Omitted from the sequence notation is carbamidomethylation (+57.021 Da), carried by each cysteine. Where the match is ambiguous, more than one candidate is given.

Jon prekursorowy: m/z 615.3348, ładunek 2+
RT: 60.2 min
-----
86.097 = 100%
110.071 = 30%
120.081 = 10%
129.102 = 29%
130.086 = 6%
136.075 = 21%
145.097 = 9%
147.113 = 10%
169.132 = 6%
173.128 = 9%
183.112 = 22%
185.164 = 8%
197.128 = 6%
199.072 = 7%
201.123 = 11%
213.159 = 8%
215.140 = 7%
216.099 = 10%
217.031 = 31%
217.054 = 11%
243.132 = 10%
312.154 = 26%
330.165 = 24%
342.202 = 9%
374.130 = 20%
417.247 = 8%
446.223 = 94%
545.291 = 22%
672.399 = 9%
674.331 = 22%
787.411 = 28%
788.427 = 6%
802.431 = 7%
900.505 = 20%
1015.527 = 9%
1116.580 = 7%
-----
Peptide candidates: {"LSELLEVPSDK": "high"}
Formula: C54H92N12O20
Calculated mass: 1228.6551 Da
Explained intensity: 70%
Backbone bonds with an ion: 8 of 10
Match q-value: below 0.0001
Protein: ABC transporter ATP-binding protein (IGS65_002910, A0AAX1K4M4)
Position in protein: 120-130
Species: Streptococcus mutans
Neutral mass: 1228.655 Da
Order not fixed by the main ion series: P8-D10
Ion assignments: [(86.097, "immonium L/I"), (446.223, "y4"), (129.102, "y1-H2O"), (787.411, "y7"), (312.154, "b3-H2O"), (330.165, "b3"), (183.112, "b2-H2O"), (674.331, "y6"), (545.291, "y5"), (900.505, "y8"), (201.123, "b2"), (147.113, "y1"), (243.132, "int(EL)"), (342.202, "int(LEV)"), (173.128, "a2"), (1116.580, "y10"), (215.140, "int(EL-CO)"), (130.086, "y1-NH3"), (197.128, "int(VP)"), (169.132, "int(VP-CO)")]

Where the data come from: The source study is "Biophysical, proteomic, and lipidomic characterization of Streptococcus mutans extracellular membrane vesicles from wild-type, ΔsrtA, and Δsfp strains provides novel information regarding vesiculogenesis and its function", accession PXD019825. Organism(s): Streptococcus mutans serotype C. Experimental condition: material: cytoplasmic membrane; medium: Terleckyj defined medium; genotype: srtA deletion. Proteins were cut into peptides with trypsin. The instrument used was Q Exactive HF.